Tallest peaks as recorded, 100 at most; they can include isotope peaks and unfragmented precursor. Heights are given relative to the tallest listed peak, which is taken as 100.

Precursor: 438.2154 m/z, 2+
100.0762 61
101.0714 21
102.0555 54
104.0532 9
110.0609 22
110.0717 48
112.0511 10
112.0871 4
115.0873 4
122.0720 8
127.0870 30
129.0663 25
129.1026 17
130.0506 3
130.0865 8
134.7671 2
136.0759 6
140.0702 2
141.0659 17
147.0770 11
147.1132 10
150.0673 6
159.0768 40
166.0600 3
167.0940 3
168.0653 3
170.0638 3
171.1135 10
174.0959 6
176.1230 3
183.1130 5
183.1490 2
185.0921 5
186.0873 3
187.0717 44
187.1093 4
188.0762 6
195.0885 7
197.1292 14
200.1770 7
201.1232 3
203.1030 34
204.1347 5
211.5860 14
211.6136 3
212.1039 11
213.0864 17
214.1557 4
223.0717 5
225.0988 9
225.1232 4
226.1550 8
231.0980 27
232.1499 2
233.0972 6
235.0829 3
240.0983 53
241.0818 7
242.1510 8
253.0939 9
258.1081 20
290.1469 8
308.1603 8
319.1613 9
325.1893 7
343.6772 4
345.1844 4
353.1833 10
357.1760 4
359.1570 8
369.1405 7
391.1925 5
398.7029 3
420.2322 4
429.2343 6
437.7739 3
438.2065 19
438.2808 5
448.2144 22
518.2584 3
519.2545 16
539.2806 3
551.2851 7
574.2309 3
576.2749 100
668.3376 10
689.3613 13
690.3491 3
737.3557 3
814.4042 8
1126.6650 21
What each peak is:
  290.1469 y2 +N[Deamidated]R
  391.1925 y3 +T
  448.2144 y4 +G
  519.2545 y5 +A
  576.2749 y6 +G
  689.3613 y7 +I
  345.1844 y7++
  187.0717 b2 +GE
  357.1760 b4 +IG
  159.0768 a2
  186.0873 internal-GAG
  242.1510 internal-IGA
  102.0555 imm. E
  112.0871 imm. R-NH3
  188.0762 b2 13C
Call: GEIGAGTN[Deamidated]R
Posterior probability: 0.99
Molecular formula: C34H58N12O15; Monoisotopic mass: 874.4145 Da; Precursor mass error: +2.0 ppm; Matched intensity: 29%; Bonds covered: 6 of 8; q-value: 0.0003; Neutral mass: 874.416 Da; Residues whose order the peaks leave open: G1-E2, N8-R9

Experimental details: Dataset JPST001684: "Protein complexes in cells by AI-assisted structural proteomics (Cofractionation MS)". Sample from Bacillus subtilis subsp. subtilis str. 168. Sample details: strain: 168. Proteins were cut into peptides with trypsin. Instrument | Q Exactive.